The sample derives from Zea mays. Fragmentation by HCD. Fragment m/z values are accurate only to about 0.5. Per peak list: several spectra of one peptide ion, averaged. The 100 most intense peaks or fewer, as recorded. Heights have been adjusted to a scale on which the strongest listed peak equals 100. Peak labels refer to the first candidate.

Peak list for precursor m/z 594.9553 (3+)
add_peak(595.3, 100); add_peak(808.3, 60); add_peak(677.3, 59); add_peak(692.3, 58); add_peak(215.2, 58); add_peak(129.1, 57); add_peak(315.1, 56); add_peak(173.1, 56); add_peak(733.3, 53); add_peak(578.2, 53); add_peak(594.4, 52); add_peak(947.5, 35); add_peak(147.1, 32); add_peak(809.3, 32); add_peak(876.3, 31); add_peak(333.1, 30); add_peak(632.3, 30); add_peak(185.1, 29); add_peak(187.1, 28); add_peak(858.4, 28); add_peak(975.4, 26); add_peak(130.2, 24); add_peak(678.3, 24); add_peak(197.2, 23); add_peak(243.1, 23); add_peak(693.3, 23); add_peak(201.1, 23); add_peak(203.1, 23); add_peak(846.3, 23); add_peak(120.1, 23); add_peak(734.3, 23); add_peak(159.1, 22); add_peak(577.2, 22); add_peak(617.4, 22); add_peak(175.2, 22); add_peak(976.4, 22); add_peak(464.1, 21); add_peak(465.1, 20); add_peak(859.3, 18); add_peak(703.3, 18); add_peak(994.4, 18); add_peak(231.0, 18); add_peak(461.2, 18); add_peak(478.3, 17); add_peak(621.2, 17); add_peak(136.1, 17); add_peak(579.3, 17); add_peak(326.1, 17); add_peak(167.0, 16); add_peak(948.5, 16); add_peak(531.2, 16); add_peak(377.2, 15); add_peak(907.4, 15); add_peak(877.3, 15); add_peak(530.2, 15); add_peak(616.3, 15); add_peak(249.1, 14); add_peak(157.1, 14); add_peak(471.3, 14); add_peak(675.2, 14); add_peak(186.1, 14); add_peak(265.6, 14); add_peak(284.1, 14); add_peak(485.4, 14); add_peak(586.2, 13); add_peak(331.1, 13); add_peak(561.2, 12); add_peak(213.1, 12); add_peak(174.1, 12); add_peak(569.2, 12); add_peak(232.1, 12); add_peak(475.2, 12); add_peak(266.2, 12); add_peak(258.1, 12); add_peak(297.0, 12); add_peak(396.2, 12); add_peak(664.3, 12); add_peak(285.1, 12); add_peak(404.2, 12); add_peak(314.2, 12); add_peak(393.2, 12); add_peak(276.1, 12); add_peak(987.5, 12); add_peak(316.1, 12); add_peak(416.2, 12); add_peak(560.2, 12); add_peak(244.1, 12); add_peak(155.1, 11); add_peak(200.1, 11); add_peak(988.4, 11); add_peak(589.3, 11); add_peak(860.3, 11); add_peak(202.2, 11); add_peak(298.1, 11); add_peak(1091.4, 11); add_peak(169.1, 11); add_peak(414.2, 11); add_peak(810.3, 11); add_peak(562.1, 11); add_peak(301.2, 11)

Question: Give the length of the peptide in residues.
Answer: 16 residues in total.

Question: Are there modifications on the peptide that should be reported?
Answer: Yes, it has carbamidomethylation on C5.

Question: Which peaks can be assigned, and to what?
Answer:
* 147.1 = y1
* 276.1 = y2
* 377.2 = y3
* 464.1 = y4
* 578.2 = y5
* 677.3 = y6
* 808.3 = y7
* 907.4 = y8
* 994.4 = y9
* 1091.4 = y10
* 314.2 = b3
* 461.2 = b4
* 231.0 = b4++
* 621.2 = b5
* 692.3 = b6
* 876.3 = b8
* 975.4 = b9
* 129.1 = y1-H2O
* 258.1 = y2-H2O
* 560.2 = y5-H2O
* 561.2 = y5-NH3
* 664.3 = a6
* 120.1 = F immonium
* 579.3 = y5 isotope
* 678.3 = y6 isotope
* 693.3 = b6 isotope
* 809.3 = y7 isotope
* 877.3 = b8 isotope

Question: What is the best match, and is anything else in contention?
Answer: {"KGQFC(cam)APSVMVNSTEK": 0.99}

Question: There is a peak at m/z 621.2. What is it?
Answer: What appears at m/z 621.2 is b5, namely the first 5 residues (KGQFC), charge 1+.

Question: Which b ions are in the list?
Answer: b3, b4, b5, b6, b8 and b9.

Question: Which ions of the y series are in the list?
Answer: y1, y2, y3, y4, y5, y6, y7, y8, y9 and y10.